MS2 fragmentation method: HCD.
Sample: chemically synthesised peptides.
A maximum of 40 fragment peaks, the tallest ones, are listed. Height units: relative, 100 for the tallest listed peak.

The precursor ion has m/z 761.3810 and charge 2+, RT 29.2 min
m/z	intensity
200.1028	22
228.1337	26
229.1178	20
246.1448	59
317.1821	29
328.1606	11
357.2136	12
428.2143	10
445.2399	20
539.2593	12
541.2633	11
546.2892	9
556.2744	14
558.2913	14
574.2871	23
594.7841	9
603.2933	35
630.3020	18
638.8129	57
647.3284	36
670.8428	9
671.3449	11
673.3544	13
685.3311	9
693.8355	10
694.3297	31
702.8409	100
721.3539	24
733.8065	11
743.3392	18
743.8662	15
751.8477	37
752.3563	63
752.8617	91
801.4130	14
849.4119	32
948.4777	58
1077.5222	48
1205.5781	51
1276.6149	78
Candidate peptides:
1) KDISNYQVEQAQV (confident, 99%)
Calculated monoisotopic mass: 1520.7471 Da; Intensity explained: 81%; Observed mass: 1520.747 Da; Residues whose order the peaks leave open: K1-I3, S4-N5
Marked peaks: y2 246.1448, y3 317.1821, y4 445.2399, y5 574.2871, y6 673.3544, y7 801.4130, b3 357.2136, b5 558.2913, b6 721.3539, b7 849.4119, b8 948.4777, b9 1077.5222, b9++ 539.2593, b10 1205.5781, b10++ 603.2933, b11 1276.6149, b11++ 638.8129, b12++ 702.8409, y2-H2O 228.1337, y2-NH3 229.1178, y4-NH3 428.2143, y5-H2O 556.2744, b5-NH3 541.2633, b10-NH3++ 594.7841, b11-NH3++ 630.3020, b12-H2O++ 693.8355, b12-NH3++ 694.3297, precursor-NH3++ 752.8617, int QA 200.1028, int QAQ 328.1606